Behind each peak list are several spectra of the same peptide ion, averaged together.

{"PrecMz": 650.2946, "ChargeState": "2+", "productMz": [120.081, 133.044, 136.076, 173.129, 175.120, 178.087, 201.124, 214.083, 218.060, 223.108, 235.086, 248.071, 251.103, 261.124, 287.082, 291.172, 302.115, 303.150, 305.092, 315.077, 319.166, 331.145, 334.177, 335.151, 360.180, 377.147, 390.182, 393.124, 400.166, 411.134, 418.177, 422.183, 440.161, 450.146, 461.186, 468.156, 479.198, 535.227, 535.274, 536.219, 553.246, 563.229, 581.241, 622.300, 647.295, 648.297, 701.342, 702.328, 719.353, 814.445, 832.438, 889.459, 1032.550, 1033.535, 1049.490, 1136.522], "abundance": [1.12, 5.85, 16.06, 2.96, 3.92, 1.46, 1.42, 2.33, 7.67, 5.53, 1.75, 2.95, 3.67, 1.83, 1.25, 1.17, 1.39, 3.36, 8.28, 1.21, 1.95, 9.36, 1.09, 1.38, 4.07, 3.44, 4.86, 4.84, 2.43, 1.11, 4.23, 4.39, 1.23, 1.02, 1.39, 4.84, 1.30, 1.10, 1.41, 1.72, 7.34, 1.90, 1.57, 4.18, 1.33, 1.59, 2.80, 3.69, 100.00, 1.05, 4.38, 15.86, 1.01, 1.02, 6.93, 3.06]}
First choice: YSC[+57.0215]GLPSLSC[+57.0215]R (prob. 99%)
Modified residues: carbamidomethylation on C3 and carbamidomethylation on C10; Molecular formula: C53H86N16O18S2; Monoisotopic mass: 1298.5747 Da; Intensity explained: 85%; Protein: Keratin, type I cuticular Ha3-I (KRT33A, O76009); Residues: 3-13; Protein's organism: Homo sapiens; Residues the ladder does not order: S7-L8
Peak labels:
imm C(cam)	133.04
imm Y	136.08
SL-CO internal	173.13
y1	175.12
SL internal	201.12
C[+57.0215]G internal	218.06
a2	223.11
SC[+57.0215] internal	248.07
b2	251.10
SC[+57.0215]G-H2O internal	287.08
SC[+57.0215]G internal	305.09
C[+57.0215]GL internal	331.15
y2	335.15
y6^2	360.18
b3-H2O	393.12
b3	411.13
SC[+57.0215]GL internal	418.18
y3	422.18
a4	440.16
b4-H2O	450.15
b4	468.16
a5	553.25
b5-H2O	563.23
b5	581.24
y5	622.30
y6-H2O	701.34
y6-NH3	702.33
y6	719.35
y7	832.44
y8	889.46
y9	1049.49
y10	1136.52

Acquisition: Taxonomy: Homo sapiens. MS2 fragmentation method: HCD.